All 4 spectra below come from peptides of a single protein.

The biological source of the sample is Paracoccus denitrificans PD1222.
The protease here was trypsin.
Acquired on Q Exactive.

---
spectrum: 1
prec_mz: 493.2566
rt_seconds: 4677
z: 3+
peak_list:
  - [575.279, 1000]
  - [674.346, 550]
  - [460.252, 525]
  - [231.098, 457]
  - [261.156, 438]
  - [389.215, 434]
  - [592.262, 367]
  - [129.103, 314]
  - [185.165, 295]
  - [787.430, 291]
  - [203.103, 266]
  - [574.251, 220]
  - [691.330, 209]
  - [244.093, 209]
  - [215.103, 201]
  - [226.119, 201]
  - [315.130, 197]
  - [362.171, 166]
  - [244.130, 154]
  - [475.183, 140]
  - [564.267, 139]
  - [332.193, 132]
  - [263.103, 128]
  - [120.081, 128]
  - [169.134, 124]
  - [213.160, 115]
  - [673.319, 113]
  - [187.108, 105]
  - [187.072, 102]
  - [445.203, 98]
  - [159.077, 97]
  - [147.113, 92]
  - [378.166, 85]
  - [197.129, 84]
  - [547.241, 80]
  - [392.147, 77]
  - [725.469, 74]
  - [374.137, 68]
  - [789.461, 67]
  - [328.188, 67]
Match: TEFDVVLVDAGANK
Certainty: high
Matched peaks:
| m/z | ion |
|---|---|
| 120.081 | immonium F |
| 129.103 | y1-H2O |
| 147.113 | y1 |
| 159.077 | int DA-CO |
| 185.165 | int VL-CO |
| 187.072 | int DA |
| 187.108 | int DV-CO |
| 203.103 | a2 |
| 213.160 | int VL |
| 215.103 | int DV |
| 231.098 | b2 |
| 244.093 | int DAG |
| 244.130 | y2-NH3 |
| 261.156 | y2 |
| 263.103 | int FD |
| 315.130 | int DAGA |
| 328.188 | int LVD |
| 332.193 | y3 |
| 362.171 | int FDV |
| 374.137 | int EFD-H2O |
| 378.166 | b3 |
| 389.215 | y4 |
| 392.147 | int EFD |
| 460.252 | y5 |
| 475.183 | b4-H2O |
| 564.267 | a5 |
| 574.251 | b5-H2O |
| 575.279 | y6 |
| 592.262 | b5 |
| 673.319 | b6-H2O |
| 674.346 | y7 |
| 691.330 | b6 |
| 787.430 | y8 |

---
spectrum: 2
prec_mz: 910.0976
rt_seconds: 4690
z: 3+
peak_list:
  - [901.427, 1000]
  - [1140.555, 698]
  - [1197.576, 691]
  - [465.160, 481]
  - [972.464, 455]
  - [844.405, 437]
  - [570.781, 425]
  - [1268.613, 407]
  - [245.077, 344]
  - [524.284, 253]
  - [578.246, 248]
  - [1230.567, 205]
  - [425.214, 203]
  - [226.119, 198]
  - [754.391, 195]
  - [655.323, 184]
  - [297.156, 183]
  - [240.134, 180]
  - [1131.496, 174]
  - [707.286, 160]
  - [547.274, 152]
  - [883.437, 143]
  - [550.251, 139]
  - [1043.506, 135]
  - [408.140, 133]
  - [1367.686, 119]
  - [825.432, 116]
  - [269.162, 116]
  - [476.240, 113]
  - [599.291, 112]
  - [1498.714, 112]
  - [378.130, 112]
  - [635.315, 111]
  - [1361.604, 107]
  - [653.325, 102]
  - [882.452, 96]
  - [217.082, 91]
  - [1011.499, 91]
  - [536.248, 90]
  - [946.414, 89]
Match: DEYGIEPAAGGAVMVAGPAAGPAEAAEEK
Certainty: high
Matched peaks:
| m/z | ion |
|---|---|
| 217.082 | a2 |
| 226.119 | int AGP |
| 240.134 | int PAA |
| 245.077 | b2 |
| 297.156 | int PAAG |
| 408.140 | b3 |
| 425.214 | int PAAGGA |
| 465.160 | b4 |
| 476.240 | y4 |
| 547.274 | y5 |
| 550.251 | a5 |
| 570.781 | y12^2+ |
| 578.246 | b5 |
| 599.291 | y13^2+ |
| 707.286 | b6 |
| 844.405 | y8 |
| 901.427 | y9 |
| 946.414 | b9 |
| 972.464 | y10 |
| 1011.499 | y23^2+ |
| 1043.506 | y11 |
| 1131.496 | b12 |
| 1140.555 | y12 |
| 1197.576 | y13 |
| 1230.567 | b13 |
| 1268.613 | y14 |
| 1361.604 | b14 |
| 1367.686 | y15 |
| 1498.714 | y16 |

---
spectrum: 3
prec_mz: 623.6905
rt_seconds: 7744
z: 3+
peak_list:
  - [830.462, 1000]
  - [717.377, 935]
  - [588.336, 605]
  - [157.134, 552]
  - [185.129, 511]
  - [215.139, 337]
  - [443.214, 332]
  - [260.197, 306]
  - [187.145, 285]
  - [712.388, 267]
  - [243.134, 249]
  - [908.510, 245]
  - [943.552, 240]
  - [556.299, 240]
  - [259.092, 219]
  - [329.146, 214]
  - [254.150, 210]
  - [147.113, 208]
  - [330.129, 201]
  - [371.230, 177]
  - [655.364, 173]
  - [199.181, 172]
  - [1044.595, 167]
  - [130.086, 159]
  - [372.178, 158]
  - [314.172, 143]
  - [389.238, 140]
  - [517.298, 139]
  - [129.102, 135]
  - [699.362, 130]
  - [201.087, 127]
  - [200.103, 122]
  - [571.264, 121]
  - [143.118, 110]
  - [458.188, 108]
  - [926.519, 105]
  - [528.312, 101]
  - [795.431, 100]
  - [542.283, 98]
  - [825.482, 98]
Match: LAEEIVGLTLLEAQELK
Certainty: high
Matched peaks:
| m/z | ion |
|---|---|
| 129.102 | y1-H2O |
| 130.086 | y1-NH3 |
| 147.113 | y1 |
| 157.134 | a2 |
| 185.129 | b2 |
| 187.145 | int LT-CO |
| 200.103 | int AQ |
| 201.087 | int AE |
| 215.139 | int LT |
| 243.134 | int EI |
| 259.092 | int EE |
| 260.197 | y2 |
| 314.172 | b3 |
| 329.146 | int EAQ |
| 330.129 | int AEE |
| 371.230 | y3-H2O |
| 372.178 | int EEI |
| 389.238 | y3 |
| 443.214 | b4 |
| 458.188 | int EAQE |
| 517.298 | y4 |
| 556.299 | b5 |
| 588.336 | y5 |
| 655.364 | b6 |
| 699.362 | y6-H2O |
| 712.388 | b7 |
| 717.377 | y6 |
| 830.462 | y7 |
| 908.510 | b9-H2O |
| 926.519 | b9 |
| 943.552 | y8 |
| 1044.595 | y9 |

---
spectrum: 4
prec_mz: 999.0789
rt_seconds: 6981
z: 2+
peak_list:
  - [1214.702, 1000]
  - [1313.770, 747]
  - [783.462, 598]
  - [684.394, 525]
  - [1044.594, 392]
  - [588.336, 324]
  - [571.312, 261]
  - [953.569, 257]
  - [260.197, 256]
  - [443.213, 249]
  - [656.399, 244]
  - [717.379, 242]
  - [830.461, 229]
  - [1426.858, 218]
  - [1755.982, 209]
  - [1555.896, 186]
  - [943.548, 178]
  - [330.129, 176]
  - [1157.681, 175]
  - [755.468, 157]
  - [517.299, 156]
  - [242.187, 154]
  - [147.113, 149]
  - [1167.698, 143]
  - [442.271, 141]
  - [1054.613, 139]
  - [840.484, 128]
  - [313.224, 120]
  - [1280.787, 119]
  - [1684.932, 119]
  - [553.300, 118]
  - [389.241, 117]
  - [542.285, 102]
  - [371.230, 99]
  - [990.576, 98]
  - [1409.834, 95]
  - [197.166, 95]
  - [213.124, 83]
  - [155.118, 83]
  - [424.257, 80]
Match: KLAEEIVGLTLLEAQELK
Certainty: high
Matched peaks:
| m/z | ion |
|---|---|
| 147.113 | y1 |
| 242.187 | b2 |
| 260.197 | y2 |
| 313.224 | b3 |
| 330.129 | int AEE |
| 371.230 | y3-H2O |
| 389.241 | y3 |
| 424.257 | b4-H2O |
| 442.271 | b4 |
| 443.213 | int LAEE |
| 517.299 | y4 |
| 553.300 | b5-H2O |
| 571.312 | b5 |
| 588.336 | y5 |
| 656.399 | a6 |
| 684.394 | b6 |
| 717.379 | y6 |
| 755.468 | a7 |
| 783.462 | b7 |
| 830.461 | y7 |
| 840.484 | b8 |
| 943.548 | y8 |
| 953.569 | b9 |
| 990.576 | p-NH3^2+ |
| 1044.594 | y9 |
| 1054.613 | b10 |
| 1157.681 | y10 |
| 1167.698 | b11 |
| 1214.702 | y11 |
| 1280.787 | b12 |
| 1313.770 | y12 |
| 1409.834 | b13 |
| 1426.858 | y13 |
| 1555.896 | y14 |
| 1684.932 | y15 |
| 1755.982 | y16 |

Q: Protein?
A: Large ribosomal subunit protein bL12 (rplL, A1B014).

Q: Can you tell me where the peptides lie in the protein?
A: KLAEEIVGLTLLEAQELK (6-23), LAEEIVGLTLLEAQELK (7-23), DEYGIEPAAGGAVMVAGPAAGPAEAAEEK (28-56), TEFDVVLVDAGANK (57-70).

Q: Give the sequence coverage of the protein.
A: 61 of 124 residues; coverage 49%.